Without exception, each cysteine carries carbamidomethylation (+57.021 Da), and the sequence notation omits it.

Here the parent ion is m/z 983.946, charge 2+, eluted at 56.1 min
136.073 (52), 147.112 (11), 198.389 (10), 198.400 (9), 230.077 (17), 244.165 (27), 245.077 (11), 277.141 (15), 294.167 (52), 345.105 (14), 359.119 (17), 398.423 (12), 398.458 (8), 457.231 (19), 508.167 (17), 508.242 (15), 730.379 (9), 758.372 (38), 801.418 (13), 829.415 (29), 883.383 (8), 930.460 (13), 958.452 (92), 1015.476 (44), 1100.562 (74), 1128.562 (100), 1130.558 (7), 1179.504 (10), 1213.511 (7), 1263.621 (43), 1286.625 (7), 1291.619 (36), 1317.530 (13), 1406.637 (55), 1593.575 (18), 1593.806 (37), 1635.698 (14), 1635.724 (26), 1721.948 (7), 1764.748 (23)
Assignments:
* 294.17 = b2+ +HR
* 457.23 = b3+ +Y
* 758.37 = b6+ +PGF
* 829.42 = b7+ +A
* 958.45 = b8+ +E
* 1015.48 = b9+ +G
* 508.24 = b9++
* 1128.56 = b10+ +L
* 1291.62 = b11+ +Y
* 1406.64 = b12+ +D
* 1635.72 = b14+ +ND
* 1764.75 = b15+ +E
* 277.14 = b2-NH3+
* 730.38 = a6+
* 801.42 = a7+
* 930.46 = a8+
* 1100.56 = a10+
* 1263.62 = a11+
* 230.08 = internal-DN
* 245.08 = internal-DE
* 345.11 = internal-DND
* 359.12 = internal-NDE
* 508.17 = internal-YDND
* 136.07 = imm Y
ID: HRYPGFAEGLYDNDELA - 99%
Calculated monoisotopic mass: 1965.8857 Da
Share of listed intensity explained: 80%
Backbone bonds with an ion: 11 of 16
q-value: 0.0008
Protein match: Secreted protein (G4VFV9)
Taxon: Schistosoma mansoni
Neutral mass: 1965.877 Da
Termini: one end was not made by the enzyme

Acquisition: Biological source: Schistosoma mansoni. Sample conditions: material: esophageal fragment; time: adult, 45 days after mouse infection. Digestion protease: trypsin.